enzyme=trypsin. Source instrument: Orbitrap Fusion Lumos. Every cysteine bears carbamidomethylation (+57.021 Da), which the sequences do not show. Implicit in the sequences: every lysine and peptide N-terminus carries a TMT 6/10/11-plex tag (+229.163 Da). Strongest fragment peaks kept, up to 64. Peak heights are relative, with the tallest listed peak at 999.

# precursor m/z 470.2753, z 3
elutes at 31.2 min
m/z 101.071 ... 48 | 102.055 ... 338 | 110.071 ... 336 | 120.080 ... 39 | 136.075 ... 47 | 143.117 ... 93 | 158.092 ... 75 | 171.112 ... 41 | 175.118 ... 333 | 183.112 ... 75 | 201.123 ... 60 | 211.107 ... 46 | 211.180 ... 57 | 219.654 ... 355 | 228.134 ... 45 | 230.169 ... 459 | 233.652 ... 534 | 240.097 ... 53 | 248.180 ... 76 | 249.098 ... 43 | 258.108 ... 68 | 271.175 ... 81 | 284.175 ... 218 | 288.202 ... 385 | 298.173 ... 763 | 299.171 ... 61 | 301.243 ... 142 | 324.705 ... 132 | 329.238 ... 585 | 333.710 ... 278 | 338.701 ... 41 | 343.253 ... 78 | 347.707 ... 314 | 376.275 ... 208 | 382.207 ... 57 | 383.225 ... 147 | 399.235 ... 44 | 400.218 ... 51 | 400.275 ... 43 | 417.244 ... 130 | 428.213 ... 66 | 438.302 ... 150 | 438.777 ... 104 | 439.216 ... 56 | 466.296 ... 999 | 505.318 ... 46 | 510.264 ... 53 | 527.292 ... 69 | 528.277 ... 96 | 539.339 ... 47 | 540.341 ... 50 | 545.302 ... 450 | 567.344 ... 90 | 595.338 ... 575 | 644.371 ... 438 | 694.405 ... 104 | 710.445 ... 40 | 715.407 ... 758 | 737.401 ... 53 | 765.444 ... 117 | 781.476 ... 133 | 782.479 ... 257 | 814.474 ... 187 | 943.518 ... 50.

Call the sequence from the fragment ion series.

With m/z 470.2753 and charge 3+, the precursor has a neutral mass of 1407.804 Da.

y-ion ladder, read starting at the C-terminus, from H2O plus a proton (19.018):
y1 175.118: +156.100 = R
y2 288.202: +113.084 = L/I
y3 417.244: +129.042 = E
y4 545.302: +128.058 = Q
y5 644.371: +99.069 = V
y6 715.407: +71.036 = A
y7 814.474: +99.067 = V
y8 943.518: +129.044 = E
From the last y ion to the intact peptide (MH+): 465.29 = maybe H + V, after taking off the terminal +229.16; order not shown

Starting from a proton (1.007), the b series reads from the N-terminus:
b1 329.238: +328.231 = V with the terminal +229.16
b2 466.296: +137.058 = H
b3 595.338: +129.042 = E
b4 694.405: +99.067 = V
b5 765.444: +71.039 = A

The matched peptide is VHEVAVQELR, calculated mass 1407.804 Da. These steps cannot tell L from I.

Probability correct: 99%
Annotation: 175.118 -> y1; 288.202 -> y2; 417.244 -> y3; 545.302 -> y4; 644.371 -> y5; 715.407 -> y6; 814.474 -> y7; 943.518 -> y8; 329.238 -> b1; 466.296 -> b2; 233.652 -> b2 2+; 595.338 -> b3; 298.173 -> b3 2+; 694.405 -> b4; 347.707 -> b4 2+; 765.444 -> b5; 383.225 -> b5 2+; 158.092 -> y1-NH3; 271.175 -> y2-NH3; 399.235 -> y3-H2O; 400.218 -> y3-NH3; 527.292 -> y4-H2O; 528.277 -> y4-NH3; 338.701 -> b4-H2O 2+; 301.243 -> a1; 438.302 -> a2; 567.344 -> a3; 143.117 -> internal VA-CO; 171.112 -> internal VA; 228.134 -> internal VQ; 240.097 -> internal QE-H2O; 258.108 -> internal QE; 299.171 -> internal AVQ; 428.213 -> internal AVQE; 101.071 -> immonium Q; 102.055 -> immonium E; 110.071 -> immonium H; 230.169 -> intact tag